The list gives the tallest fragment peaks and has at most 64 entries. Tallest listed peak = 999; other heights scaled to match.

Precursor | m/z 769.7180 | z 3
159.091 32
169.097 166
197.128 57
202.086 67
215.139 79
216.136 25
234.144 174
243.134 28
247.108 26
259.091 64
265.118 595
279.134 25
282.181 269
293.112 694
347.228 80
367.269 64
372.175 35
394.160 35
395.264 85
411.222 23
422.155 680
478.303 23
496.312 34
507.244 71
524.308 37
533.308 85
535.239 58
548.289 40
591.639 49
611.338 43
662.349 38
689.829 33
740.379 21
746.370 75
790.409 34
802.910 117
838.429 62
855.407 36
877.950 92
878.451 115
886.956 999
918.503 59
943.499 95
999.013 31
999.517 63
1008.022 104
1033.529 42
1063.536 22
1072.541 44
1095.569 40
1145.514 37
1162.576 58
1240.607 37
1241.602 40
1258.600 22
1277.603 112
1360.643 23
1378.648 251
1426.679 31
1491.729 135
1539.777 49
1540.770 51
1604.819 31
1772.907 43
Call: YEEIPALLTDEDKQEWLSK
Confidence: 99%
Monoisotopic mass: 2306.1318 Da; Bonds covered: 17 of 18; Protein match: Bifunctional purine biosynthesis protein ATIC (NEZAVI_LOCUS11841, A0A9P0MQ80); Protein positions: 516-534; Species: Nezara viridula; Measured neutral mass: 2306.132 Da
Ion assignments: 159.091 -> W immonium, 169.097 -> int. PA, 197.128 -> int. LT-H2O, 215.139 -> int. LT, 216.136 -> y2-H2O, 234.144 -> y2, 243.134 -> int. EI, 259.091 -> int. EE, 265.118 -> a2, 282.181 -> int. IPA, 293.112 -> b2, 347.228 -> y3, 372.175 -> int. EEI, 394.160 -> a3, 395.264 -> int. IPAL, 411.222 -> int. EIPA, 422.155 -> b3, 496.312 -> int. PALLT, 507.244 -> a4, 533.308 -> y4, 535.239 -> b4, 611.338 -> int. PALLTD, 662.349 -> y5, 689.829 -> y11 2+, 746.370 -> y12 2+, 790.409 -> y6, 802.910 -> y13 2+, 838.429 -> y14 2+, 877.950 -> y15-H2O 2+, 878.451 -> y15-H2O 2+ iso1, 886.956 -> y15 2+, 918.503 -> y7, 943.499 -> y16 2+, 999.013 -> y17-H2O 2+, 999.517 -> y17-H2O 2+ iso1, 1008.022 -> y17 2+, 1033.529 -> y8, 1063.536 -> y18-H2O 2+, 1072.541 -> y18 2+, 1162.576 -> y9, 1277.603 -> y10, 1360.643 -> y11-H2O, 1378.648 -> y11, 1491.729 -> y12, 1604.819 -> y13, 1772.907 -> y15

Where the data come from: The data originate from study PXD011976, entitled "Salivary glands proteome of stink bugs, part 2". In terms of species, the sample is from Nezara viridula. The sample: material: salivary glands; sex and stage: mature female; extract: soluble protein extract, trypsin digest. Protease used: trypsin. The data come from Q Exactive Plus.